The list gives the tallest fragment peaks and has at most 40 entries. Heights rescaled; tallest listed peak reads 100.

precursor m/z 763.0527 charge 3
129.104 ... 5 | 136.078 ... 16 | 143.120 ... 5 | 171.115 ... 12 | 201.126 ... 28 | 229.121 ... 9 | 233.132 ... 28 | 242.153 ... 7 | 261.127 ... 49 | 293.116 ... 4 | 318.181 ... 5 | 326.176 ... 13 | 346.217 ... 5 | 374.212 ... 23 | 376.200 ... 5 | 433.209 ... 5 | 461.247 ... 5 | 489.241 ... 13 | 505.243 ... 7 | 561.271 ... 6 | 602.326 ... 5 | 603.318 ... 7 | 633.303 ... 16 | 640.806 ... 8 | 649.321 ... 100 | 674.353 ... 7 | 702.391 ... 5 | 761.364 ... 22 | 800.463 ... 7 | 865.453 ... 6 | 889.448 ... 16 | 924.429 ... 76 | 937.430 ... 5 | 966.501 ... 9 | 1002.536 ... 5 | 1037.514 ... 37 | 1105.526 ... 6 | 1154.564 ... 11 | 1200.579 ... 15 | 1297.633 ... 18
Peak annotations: 318.181 -> y(3), 561.271 -> y(5), 674.353 -> y(6), 889.448 -> y(8), 1002.536 -> y(9), 129.104 -> y(1)-H2O, 937.430 -> b(9)-NH3, 1105.526 -> b(11)-NH3, 136.078 -> immonium Y
Rank 1: QTAMQGHISPAYLSQIENGNK (0.90)
Mods: none | Formula: C97H155N29O33S | Theoretical neutral mass: 2286.1063 Da | Mass error: +13.1 ppm | Share of listed intensity explained: 11% | Bond coverage: 5 of 20 | Measured neutral mass: 2286.136 Da
Another precursor seems to contribute: DLPYIYQQENSR, 2+, precursor 763.38. Ions: 229.121 -> b(2), 326.176 -> b(3), 376.200 -> y(3), 489.241 -> b(4), 505.243 -> y(4), 602.326 -> b(5), 633.303 -> y(5), 761.364 -> y(6), 924.429 -> y(7), 1037.514 -> y(8), 1200.579 -> y(9), 1297.633 -> y(10)

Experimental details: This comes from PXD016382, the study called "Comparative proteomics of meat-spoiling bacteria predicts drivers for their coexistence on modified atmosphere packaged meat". Conditions of this sample: material: bacterial cells; medium: meat simulation medium; time: exponential growth phase. Proteins were proteolysed with trypsin. Peptides were fragmented with HCD and the spectra were recorded on Q Exactive HF-X.